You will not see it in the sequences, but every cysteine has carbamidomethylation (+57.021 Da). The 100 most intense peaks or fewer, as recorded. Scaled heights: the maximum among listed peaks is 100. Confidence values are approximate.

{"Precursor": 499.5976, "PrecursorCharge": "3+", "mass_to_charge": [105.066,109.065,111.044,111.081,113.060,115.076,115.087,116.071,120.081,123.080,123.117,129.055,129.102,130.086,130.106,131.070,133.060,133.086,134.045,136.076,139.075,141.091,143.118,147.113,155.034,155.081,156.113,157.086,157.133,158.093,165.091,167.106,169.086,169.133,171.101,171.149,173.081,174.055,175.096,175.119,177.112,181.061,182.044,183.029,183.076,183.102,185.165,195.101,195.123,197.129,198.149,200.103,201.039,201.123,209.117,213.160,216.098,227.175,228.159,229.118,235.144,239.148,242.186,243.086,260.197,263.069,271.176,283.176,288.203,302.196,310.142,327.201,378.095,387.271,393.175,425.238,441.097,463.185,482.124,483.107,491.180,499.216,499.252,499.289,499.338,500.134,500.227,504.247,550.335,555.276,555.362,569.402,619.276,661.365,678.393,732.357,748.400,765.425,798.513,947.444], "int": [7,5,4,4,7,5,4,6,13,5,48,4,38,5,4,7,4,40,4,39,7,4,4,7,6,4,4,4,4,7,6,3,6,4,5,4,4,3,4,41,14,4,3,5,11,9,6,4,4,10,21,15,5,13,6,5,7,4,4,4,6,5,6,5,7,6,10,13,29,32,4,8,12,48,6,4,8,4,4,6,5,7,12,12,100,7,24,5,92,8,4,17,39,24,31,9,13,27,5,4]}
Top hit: LKDM(ox)DLSQYVIR 99%
Modifications: oxidation on M4
Cleavages seen: 9 of 11
From protein: RNA cytidine acetyltransferase (Nat10, Q8K224)
Location: 955-966
What each peak is:
ion	m/z
imm. Y	136.08
y1-NH3	158.09
y1	175.12
internal VI-CO	185.17
internal LS	201.12
internal VI	213.16
internal SQ	216.10
internal DL	229.12
b2	242.19
internal DM(ox)	263.07
y2-NH3	271.18
y2	288.20
b5^2	310.14
internal DM(ox)D	378.10
y3	387.27
internal M(ox)DLS	463.19
internal DM(ox)DL	491.18
b4	504.25
y4	550.34
b5-CH4SO	555.28
b5	619.28
y5-NH3	661.37
y5	678.39
b6	732.36
y6-NH3	748.40
y6	765.43
b8	947.44

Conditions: Species in the dataset: Homo sapiens and Mus musculus. Sample details: strain: C2 myotubes; material: myotube lysate pull-down eluate (gel band). The digest was prepared with trypsin. Which instrument? Q Exactive. Charge deconvolution was applied to those fragments whose charge was readable.